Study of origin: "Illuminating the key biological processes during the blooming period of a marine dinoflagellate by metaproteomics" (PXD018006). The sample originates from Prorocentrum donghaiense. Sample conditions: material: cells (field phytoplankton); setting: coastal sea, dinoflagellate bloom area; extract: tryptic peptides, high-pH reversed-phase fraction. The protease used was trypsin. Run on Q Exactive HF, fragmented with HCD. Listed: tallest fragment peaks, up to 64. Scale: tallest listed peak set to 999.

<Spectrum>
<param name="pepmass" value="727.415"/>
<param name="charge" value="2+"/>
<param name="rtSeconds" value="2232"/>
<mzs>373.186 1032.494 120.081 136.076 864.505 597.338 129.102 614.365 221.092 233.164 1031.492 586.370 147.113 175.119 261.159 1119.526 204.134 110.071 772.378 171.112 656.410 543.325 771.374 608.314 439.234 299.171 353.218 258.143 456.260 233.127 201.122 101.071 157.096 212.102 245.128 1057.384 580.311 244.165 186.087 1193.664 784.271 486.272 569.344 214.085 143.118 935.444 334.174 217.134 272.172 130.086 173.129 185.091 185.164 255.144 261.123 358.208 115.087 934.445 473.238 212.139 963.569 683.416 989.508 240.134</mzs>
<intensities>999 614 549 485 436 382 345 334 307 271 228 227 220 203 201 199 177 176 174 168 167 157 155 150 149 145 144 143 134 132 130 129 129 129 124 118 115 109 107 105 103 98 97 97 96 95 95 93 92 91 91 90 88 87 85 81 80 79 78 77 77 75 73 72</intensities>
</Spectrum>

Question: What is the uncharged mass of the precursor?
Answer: In daltons, 1452.815, from (m/z − 1.00728) × 2.

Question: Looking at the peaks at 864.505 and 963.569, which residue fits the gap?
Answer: The residue mass of valine (V) is 99.068, which matches the gap of 99.064.

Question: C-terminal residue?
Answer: Arginine [R].

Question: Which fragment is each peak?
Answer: 110.071 is Imm-H; 120.081 is Imm-F; 175.119 is y1; 233.164 is a2; 255.144 is y2-NH3; 261.159 is b2; 272.172 is y2; 473.238 is b4-H2O; 543.325 is y5; 597.338 is y11^2+; 656.410 is y6; 864.505 is y8; 963.569 is y9; 1193.664 is y11

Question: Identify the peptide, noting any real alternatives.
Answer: FLETVHAIGTLPR [90%]